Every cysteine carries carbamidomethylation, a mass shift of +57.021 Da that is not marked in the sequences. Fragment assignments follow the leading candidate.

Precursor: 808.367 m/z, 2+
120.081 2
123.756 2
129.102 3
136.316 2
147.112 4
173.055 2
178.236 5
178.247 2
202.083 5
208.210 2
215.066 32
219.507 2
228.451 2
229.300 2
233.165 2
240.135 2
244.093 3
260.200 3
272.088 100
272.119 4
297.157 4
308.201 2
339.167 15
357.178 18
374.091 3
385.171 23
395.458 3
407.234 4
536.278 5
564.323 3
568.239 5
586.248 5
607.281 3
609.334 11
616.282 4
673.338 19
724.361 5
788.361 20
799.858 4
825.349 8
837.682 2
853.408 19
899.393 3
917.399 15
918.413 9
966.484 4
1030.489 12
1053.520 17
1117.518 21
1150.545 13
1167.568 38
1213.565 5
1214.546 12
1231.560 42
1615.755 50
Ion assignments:
  147.112 y1 +K
  260.200 y2 +L
  407.234 y3 +M[Oxidation]
  536.278 y4 +E
  673.338 y5 +H
  788.361 y6 +D
  917.399 y7 +E
  1030.489 y8 +L
  1117.518 y9 +S
  1231.560 y10 +N
  616.282 y10^2
  215.066 b2 +[Acetyl]-GD
  272.088 b3 +G
  385.171 b4 +I
  586.248 b6 +NS
  129.102 y1-H2O
  609.334 y5-CH4SO
  724.361 y6-CH4SO
  853.408 y7-CH4SO
  899.393 y7-H2O
  966.484 y8-CH4SO
  1053.520 y9-CH4SO
  1167.568 y10-CH4SO
  1213.565 y10-H2O
  1214.546 y10-NH3
  607.281 y10-H2O^2
  568.239 b6-H2O
  244.093 a3
  357.178 a4
  799.858 precursor-NH3^2
  173.055 int DG
  202.083 int NS
Leading candidate: [Acetyl]-GDGINSLEDHEM[Oxidation]LK
Posterior probability: 99%
Mods: acetylation on the N-terminus and oxidation on M12 | Theoretical neutral mass: 1614.7196 Da | Matched intensity: 76% | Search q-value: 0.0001 | From protein: NCK-interacting protein with SH3 domain isoform X1 (LOC113505827, A0A7E5WUF3) | Location: 2-15 | Organism: Trichoplusia ni | Precursor neutral mass: 1614.719 Da

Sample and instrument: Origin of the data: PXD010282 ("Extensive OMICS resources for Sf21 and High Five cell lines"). Organisms in this study: Spodoptera frugiperda and Trichoplusia ni. Recorded for this sample: strain: High Five; material: cells; extract: tryptic peptides, high pH reversed-phase prefractionated; method: MaxQuant Andromeda peak list, HCD FTMS. Digested with trypsin. Note that fragments of known charge are reported as if singly charged.